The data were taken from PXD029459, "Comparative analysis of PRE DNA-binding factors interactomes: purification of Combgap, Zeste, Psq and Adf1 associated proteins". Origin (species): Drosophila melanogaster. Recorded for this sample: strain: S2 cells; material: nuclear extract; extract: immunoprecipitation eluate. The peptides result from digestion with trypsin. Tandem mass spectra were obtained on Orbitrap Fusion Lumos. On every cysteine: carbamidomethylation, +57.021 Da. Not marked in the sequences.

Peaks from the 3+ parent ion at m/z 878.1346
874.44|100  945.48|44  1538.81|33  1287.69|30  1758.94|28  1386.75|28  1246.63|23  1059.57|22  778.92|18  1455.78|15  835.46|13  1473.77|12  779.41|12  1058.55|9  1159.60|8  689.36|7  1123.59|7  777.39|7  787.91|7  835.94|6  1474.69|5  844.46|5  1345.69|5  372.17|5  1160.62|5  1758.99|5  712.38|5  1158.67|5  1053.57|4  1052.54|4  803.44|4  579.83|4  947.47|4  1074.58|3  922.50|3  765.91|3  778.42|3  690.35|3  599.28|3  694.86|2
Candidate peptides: {"YAHLNLPLHVEVSTIAPPAEAYAR": "99%"}
Calculated mass: 2631.3809 Da; Error: +0.4 ppm; Intensity explained: 82%; Backbone bonds with an ion: 14 of 23; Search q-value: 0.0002; Source protein: Quaking related 58E-2, isoform A (qkr58E-2, Q9W254); Protein positions: 191-214; Taxon: Drosophila melanogaster; Residues the ladder does not order: Y1-H3, P7-L8, P18-R24
Fragment annotation:
372.17	b(3)
579.83	b(10)^2+
599.28	b(5)
712.38	b(6)
777.39	y(7)
778.42	y(15)-H2O^2+
778.92	b(14)-H2O^2+
779.41	b(14)-NH3^2+
787.91	b(14)^2+
835.46	b(15)-H2O^2+
835.94	b(15)-NH3^2+
844.46	b(15)^2+
874.44	y(8)
922.50	b(8)
945.48	y(9)
1058.55	y(10)
1059.57	b(9)
1074.58	y(20)^2+
1159.60	y(11)
1246.63	y(12)
1287.69	b(11)
1345.69	y(13)
1386.75	b(12)
1455.78	b(13)-H2O
1473.77	b(13)
1758.94	b(16)